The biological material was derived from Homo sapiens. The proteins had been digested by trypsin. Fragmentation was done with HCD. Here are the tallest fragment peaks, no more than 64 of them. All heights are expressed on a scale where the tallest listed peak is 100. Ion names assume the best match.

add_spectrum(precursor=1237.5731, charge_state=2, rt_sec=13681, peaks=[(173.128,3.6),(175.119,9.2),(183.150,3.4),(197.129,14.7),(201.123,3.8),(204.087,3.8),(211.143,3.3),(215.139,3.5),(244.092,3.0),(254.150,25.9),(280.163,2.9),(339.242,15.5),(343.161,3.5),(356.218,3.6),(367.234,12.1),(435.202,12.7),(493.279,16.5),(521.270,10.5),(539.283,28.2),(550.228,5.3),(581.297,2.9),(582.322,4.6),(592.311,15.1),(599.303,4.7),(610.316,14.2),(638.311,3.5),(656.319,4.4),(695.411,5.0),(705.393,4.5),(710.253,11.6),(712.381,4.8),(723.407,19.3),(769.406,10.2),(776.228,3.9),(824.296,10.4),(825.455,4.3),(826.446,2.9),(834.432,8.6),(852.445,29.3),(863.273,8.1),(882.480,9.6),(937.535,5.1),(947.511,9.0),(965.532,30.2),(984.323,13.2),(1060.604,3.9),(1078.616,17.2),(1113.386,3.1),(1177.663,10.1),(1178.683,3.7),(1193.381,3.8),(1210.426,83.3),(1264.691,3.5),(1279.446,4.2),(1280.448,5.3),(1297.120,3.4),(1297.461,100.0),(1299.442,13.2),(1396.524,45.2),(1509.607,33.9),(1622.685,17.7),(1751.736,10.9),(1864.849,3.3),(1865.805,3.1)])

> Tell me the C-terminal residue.
The residue is lysine (K).

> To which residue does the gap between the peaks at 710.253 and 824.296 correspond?
The spacing comes out at 114.043. That corresponds to asparagine (N), residue mass 114.043.

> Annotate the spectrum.
435.202 (y3 +C[Carbamidomethyl]QK), 550.228 (y4 +D), 710.253 (y5 +C[Carbamidomethyl]), 824.296 (y6 +N), 984.323 (y7 +C[Carbamidomethyl]), 1113.386 (y8 +E), 1210.426 (y9 +P), 1297.461 (y10 +S), 1396.524 (y11 +V), 1509.607 (y12 +L), 1622.685 (y13 +L), 1751.736 (y14 +E), 1864.849 (y15 +L), 197.129 (b2 +PV), 254.150 (b3 +G), 367.234 (b4 +L), 539.283 (b6 +GD), 610.316 (b7 +A), 723.407 (b8 +L), 852.445 (b9 +E), 965.532 (b10 +L), 1078.616 (b11 +L), 1177.663 (b12 +V), 1264.691 (b13 +S), 1193.381 (y9-NH3), 1279.446 (y10-H2O), 1280.448 (y10-NH3), 521.270 (b6-H2O), 592.311 (b7-H2O), 705.393 (b8-H2O), 834.432 (b9-H2O), 947.511 (b10-H2O), 1060.604 (b11-H2O), 582.322 (a7), 695.411 (a8), 937.535 (a10), 244.092 (internal GDA), 343.161 (internal GLGD), 356.218 (internal LEL), 776.228 (internal PEC[Carbamidomethyl]NC[Carbamidomethyl]D)

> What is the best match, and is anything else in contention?
PVGLGDALELLVSPEC[Carbamidomethyl]NC[Carbamidomethyl]DC[Carbamidomethyl]QK (99%)

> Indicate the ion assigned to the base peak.
m/z 1297.461 corresponds to y10, i.e. the last 10 residues (SPECNCDCQK), charge 1+.

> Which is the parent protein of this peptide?
Integrin beta-6 (ITGB6, P18564), residues 437 to 458.